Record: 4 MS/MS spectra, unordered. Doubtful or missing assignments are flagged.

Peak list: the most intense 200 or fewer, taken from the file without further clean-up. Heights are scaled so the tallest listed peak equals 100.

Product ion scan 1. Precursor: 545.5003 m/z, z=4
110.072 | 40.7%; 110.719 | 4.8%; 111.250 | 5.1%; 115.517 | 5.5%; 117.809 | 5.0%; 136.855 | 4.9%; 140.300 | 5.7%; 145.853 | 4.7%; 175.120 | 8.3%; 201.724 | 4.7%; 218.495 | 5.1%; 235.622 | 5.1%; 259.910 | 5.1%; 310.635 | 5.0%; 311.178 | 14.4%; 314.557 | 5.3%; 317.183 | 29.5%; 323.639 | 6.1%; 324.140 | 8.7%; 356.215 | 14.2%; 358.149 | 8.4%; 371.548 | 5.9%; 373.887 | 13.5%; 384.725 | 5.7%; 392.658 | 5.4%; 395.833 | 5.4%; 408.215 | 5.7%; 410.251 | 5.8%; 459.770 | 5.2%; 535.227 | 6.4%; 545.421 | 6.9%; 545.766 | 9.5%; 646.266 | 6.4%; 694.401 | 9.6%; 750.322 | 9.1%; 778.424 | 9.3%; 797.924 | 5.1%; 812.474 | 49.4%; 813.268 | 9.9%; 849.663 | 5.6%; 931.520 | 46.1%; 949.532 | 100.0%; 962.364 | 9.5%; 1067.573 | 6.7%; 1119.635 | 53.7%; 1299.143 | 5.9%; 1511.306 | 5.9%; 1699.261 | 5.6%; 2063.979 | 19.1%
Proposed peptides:
- [Gln->pyro-Glu]-QHRDS[Phospho]GSNDGLHTPSRPVR, 80%
- [Gln->pyro-Glu]-QHRDSGS[Phospho]NDGLHTPSRPVR, 10%
The site of the modification is ambiguous.
Neutral mass: 2177.972 Da
Ions assigned (first sequence): 110.072 -> imm H | 175.120 -> y1 | 317.183 -> y8+++ | 323.639 -> b6-H3PO4++ | 356.215 -> y6++ | 373.887 -> y10+++ | 646.266 -> b6-H3PO4 | 694.401 -> y6-NH3 | 812.474 -> y7 | 813.268 -> b7-H2O | 931.520 -> y8-H2O | 949.532 -> y8 | 962.364 -> b9-H3PO4 | 1119.635 -> y10

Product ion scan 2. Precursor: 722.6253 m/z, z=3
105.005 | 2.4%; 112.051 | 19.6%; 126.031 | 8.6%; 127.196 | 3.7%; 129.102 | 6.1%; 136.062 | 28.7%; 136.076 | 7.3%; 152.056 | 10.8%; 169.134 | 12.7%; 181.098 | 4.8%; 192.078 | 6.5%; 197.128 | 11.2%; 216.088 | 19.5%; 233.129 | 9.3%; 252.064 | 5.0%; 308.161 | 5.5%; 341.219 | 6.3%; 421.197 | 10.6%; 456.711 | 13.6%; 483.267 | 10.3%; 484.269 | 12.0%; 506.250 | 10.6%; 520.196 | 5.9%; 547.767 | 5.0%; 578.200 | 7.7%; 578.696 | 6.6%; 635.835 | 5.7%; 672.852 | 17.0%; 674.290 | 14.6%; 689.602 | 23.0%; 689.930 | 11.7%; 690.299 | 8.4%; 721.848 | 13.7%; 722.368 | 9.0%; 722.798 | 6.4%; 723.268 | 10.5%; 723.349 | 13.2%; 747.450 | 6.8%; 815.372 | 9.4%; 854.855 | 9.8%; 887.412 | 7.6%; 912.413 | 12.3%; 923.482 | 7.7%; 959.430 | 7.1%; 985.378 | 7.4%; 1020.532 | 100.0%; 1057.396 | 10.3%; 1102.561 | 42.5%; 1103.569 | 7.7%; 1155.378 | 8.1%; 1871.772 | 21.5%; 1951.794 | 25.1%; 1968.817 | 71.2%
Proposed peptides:
- VPYSDIHQAPSS[Phospho]ATT[Phospho]M[Oxidation]ER, 10%
- VPYSDIHQAPS[Phospho]S[Phospho]ATTM[Oxidation]ER, 10%
- VPYSDIHQAPSS[Phospho]AT[Phospho]TM[Oxidation]ER, 10%
- VPYSDIHQAPS[Phospho]SAT[Phospho]TM[Oxidation]ER, 10%
- anything else, 60%
The site of the modification is ambiguous.
Neutral mass: 2164.854 Da
Ions assigned (first sequence): 136.076 -> imm Y | 169.134 -> a2 | 197.128 -> b2 | 506.250 -> b9++ | 578.200 -> y9++ | 689.602 -> y17+++ | 689.930 -> y17+++ iso1 | 854.855 -> y15-H3PO4++ | 985.378 -> y16++ | 1057.396 -> y9-H3PO4 | 1155.378 -> y9 | 1871.772 -> y16-H3PO4 | 1968.817 -> y17-H3PO4

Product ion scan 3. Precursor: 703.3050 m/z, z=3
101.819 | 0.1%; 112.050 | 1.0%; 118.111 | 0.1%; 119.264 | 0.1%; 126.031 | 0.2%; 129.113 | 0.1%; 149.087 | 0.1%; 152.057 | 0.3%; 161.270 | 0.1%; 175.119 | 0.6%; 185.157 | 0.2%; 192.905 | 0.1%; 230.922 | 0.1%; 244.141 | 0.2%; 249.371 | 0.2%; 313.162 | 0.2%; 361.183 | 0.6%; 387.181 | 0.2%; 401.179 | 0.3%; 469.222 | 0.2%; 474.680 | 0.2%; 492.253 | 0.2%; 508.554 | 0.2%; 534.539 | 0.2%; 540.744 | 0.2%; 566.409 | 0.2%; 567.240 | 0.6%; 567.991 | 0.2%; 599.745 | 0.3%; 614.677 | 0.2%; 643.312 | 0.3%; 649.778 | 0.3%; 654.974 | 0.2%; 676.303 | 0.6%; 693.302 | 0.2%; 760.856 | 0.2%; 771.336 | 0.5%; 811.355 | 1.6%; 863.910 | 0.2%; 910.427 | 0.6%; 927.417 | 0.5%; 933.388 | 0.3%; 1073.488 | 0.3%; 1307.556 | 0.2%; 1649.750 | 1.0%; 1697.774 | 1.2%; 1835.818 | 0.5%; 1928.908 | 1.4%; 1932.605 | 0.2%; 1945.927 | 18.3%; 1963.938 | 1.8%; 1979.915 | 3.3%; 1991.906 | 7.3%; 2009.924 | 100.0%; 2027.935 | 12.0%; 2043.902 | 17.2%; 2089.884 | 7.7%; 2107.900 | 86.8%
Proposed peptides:
- RSS[Phospho]RPHSM[Oxidation]YVSYAEGER, 25%
- RS[Phospho]SRPHSM[Oxidation]YVSYAEGER, 20%
- RSSRPHS[Phospho]M[Oxidation]YVSYAEGER, 10%
- anything else, 45%
The site of the modification is ambiguous.
Neutral mass: 2106.893 Da
Ions assigned (first sequence): 129.113 -> a1 | 175.119 -> y1 | 244.141 -> b2 | 313.162 -> b3-H3PO4 | 361.183 -> y3 | 401.179 -> b6++ | 469.222 -> b8-H3PO4++ | 567.240 -> b4 | 599.745 -> b9++ | 760.856 -> b13-H3PO4++ | 771.336 -> y13++ | 811.355 -> y7 | 910.427 -> y8 | 927.417 -> y16-H3PO4++ | 1073.488 -> y9 | 1307.556 -> y11 | 1649.750 -> b14-H3PO4 | 1697.774 -> y14 | 1835.818 -> b16-H3PO4 | 2107.900 -> precursor

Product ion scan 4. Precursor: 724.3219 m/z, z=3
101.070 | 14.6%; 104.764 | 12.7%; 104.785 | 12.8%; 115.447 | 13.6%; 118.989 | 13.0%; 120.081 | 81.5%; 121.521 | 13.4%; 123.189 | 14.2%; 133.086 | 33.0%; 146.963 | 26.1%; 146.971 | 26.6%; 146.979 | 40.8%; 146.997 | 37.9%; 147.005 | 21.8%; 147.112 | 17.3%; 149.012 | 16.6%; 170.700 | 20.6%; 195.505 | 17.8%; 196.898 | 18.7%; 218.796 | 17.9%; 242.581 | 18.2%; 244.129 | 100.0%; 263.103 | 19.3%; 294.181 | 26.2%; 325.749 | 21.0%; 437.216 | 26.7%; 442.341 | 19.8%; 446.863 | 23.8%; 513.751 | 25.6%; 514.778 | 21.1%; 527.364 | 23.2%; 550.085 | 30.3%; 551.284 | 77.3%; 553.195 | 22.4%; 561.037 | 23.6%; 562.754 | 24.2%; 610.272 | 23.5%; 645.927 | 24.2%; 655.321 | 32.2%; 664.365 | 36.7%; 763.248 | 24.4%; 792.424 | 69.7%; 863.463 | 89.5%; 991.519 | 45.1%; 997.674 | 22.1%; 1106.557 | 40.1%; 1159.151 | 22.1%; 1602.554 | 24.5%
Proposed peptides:
- ATS[Phospho]NVFAM[Oxidation]FDQAQIQEFK, 60%
- AT[Phospho]SNVFAM[Oxidation]FDQAQIQEFK, 40%
The site of the modification is ambiguous.
Neutral mass: 2169.944 Da
Ions assigned (first sequence): 101.070 -> imm Q | 120.081 -> imm F | 147.112 -> y1 | 294.181 -> y2 | 551.284 -> y4 | 664.365 -> y5 | 792.424 -> y6 | 863.463 -> y7 | 991.519 -> y8

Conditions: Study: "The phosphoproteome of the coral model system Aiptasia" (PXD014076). Sample species: Exaiptasia diaphana. Proteolytic enzyme: trypsin. Note that fragments of known charge are reported as if singly charged.